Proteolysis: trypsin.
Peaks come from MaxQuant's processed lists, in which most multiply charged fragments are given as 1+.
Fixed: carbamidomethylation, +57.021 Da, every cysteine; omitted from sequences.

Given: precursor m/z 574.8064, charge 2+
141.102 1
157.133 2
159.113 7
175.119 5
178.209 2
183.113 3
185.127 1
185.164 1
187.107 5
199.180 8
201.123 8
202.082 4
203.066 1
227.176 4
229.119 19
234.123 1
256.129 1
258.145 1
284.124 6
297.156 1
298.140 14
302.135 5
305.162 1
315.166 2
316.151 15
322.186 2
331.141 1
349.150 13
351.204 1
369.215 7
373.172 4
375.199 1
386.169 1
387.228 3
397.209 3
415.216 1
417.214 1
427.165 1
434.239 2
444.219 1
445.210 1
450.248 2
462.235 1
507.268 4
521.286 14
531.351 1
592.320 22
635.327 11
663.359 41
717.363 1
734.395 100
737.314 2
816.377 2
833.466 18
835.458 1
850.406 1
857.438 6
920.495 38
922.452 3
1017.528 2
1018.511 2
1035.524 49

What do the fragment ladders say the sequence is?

The precursor at m/z 574.8064, charge 2+, has a neutral mass of 1147.598 Da.

y series, C-terminal residue first, counted from water plus a proton (19.018):
y1 175.119: +156.101 = R
y2 322.186: +147.067 = F
y3 450.248: +128.062 = Q
y4 521.286: +71.038 = A
y5 592.320: +71.034 = A
y6 663.359: +71.039 = A
y7 734.395: +71.036 = A
y8 833.466: +99.071 = V
y9 920.495: +87.029 = S
y10 1035.524: +115.029 = D
Mass difference, last y ion to MH+: 113.08 = L/I

b-ion ladder, read starting at the N-terminus, from a single proton (1.007):
b2 229.119: +228.112 = possibly D + L/I, or E + V, or M + P (order not shown)
b3 316.151: +87.032 = S
b4 415.216: +99.065 = V

Peptide match IDSVAAAAQFR; calc. mass 1147.599 Da. Note that the steps do not separate L from I.

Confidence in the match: 99%
Peaks accounted for: 159.113 -> int(SV-CO), 175.119 -> y1, 187.107 -> int(SV), 201.123 -> a2, 203.066 -> int(DS), 229.119 -> b2, 258.145 -> int(SVA), 284.124 -> int(DSV-H2O), 298.140 -> b3-H2O, 302.135 -> int(DSV), 305.162 -> y2-NH3, 316.151 -> b3, 322.186 -> y2, 373.172 -> int(DSVA), 397.209 -> b4-H2O, 415.216 -> b4, 450.248 -> y3, 521.286 -> y4, 592.320 -> y5, 663.359 -> y6, 717.363 -> y7-NH3, 734.395 -> y7, 833.466 -> y8, 920.495 -> y9, 1035.524 -> y10